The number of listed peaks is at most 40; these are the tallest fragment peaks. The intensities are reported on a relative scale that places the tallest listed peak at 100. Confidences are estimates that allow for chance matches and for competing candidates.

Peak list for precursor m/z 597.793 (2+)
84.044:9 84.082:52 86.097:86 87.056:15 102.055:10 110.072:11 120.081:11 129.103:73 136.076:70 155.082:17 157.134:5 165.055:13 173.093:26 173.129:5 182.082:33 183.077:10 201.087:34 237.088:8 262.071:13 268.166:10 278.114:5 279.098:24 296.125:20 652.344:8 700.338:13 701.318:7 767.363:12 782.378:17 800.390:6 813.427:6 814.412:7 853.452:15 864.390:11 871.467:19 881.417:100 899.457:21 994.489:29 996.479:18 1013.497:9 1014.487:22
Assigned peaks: y(1) +Y 182.082, y(2) +N 296.125, y(5) +RTV 652.344, y(6) +D 767.363, y(7) +N 881.417, y(8) +I 994.489, b(2) +EA 201.087, b(7) 800.390, b(8) +V 899.457, b(9) +N 1013.497, y(2)-H2O 278.114, y(2)-NH3 279.098, y(7)-NH3 864.390, b(2)-H2O 183.077, b(7)-H2O 782.378, b(9)-NH3 996.479, a(1) 102.055, a(2) 173.093, a(8) 871.467, Imm-E-H2O 84.044, Imm-L/I 86.097, Imm-N 87.056, Imm-Y 136.076
First choice: EAINDRTVNY
Confidence in the match: 0.99
Close rivals: n/a
Calculated monoisotopic mass: 1193.5677 Da
Explained intensity: 67%
Cleavages seen: 7 of 9
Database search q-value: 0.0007
Precursor neutral mass: 1193.571 Da
Stretches of unproven order: E1-A2, R6-T7

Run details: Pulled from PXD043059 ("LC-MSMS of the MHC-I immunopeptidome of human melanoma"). The analysed material came from Homo sapiens. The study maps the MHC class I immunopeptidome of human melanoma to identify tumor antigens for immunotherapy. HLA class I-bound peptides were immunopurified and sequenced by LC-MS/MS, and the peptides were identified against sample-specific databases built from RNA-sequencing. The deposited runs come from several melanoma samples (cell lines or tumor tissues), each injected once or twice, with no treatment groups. The sample: extract: MHC class I immunoprecipitated peptides. No protease digestion was performed before the peptides were measured. Recorded on orbitrap.